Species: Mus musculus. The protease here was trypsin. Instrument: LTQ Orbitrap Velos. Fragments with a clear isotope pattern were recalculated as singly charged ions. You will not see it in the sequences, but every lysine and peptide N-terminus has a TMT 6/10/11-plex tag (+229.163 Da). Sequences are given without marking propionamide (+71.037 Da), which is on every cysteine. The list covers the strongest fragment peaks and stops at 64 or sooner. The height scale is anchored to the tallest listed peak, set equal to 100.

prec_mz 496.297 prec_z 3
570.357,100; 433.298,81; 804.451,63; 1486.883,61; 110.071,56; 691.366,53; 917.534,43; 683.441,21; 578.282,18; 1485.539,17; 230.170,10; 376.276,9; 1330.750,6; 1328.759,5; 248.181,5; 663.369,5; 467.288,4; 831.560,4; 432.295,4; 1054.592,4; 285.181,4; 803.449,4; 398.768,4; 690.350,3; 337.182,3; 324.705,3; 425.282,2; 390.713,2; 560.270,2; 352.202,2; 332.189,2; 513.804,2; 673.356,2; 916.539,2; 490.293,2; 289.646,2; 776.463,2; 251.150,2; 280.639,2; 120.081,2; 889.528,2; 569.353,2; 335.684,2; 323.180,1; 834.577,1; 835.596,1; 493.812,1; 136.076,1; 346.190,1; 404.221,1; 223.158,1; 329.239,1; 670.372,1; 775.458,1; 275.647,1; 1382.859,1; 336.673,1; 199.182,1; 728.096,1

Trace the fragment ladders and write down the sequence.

Precursor: m/z 496.297; charge: 3+; neutral mass: 1485.869 Da.

y series, reading in from the C-terminus, initial value water plus a proton (19.018):
y1 376.276: +357.258 = K(+229.16)
y2 433.298: +57.022 = G
y3 570.357: +137.059 = H
y4 683.441: +113.084 = L/I
Step from the last y ion to MH+: 803.44 = an open gap

From a start of one proton (1.007), the b ions read from the N-terminal end:
b1 404.221: +403.214 = C(+71.04) with the terminal +229.16
b 578.282: +174.061 = possibly C(+71.04), or S + S
b 691.366: +113.084 = L/I
b 804.451: +113.085 = L/I
b 917.534: +113.083 = L/I
b 1054.592: +137.058 = H
Gap from the last b ion to MH+ - H2O: 414.27 = tentatively G + K(+229.16), order unknown

Result: C{174.061}LLLHGK, incomplete where a mass is shown. I and L are not distinguished.

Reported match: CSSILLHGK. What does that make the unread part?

174.061 = SS (calculated 174.064)
The whole peptide comes to 1485.874 Da, against 1485.869 measured.

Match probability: 0.99
Interpreted peaks: H immonium (110.071), internal LH-CO (223.158), cleaved tag (230.170), internal LH (251.150), y1 (376.276), y5++ (398.768), b1 (404.221), y2 (433.298), precursor-H2O+++ (490.293), b3-H2O (560.270), y3 (570.357), b3 (578.282), a4 (663.369), b4-H2O (673.356), y4 (683.441), b4 (691.366), b5 (804.451), b6 (917.534), b7 (1054.592), precursor (1486.883)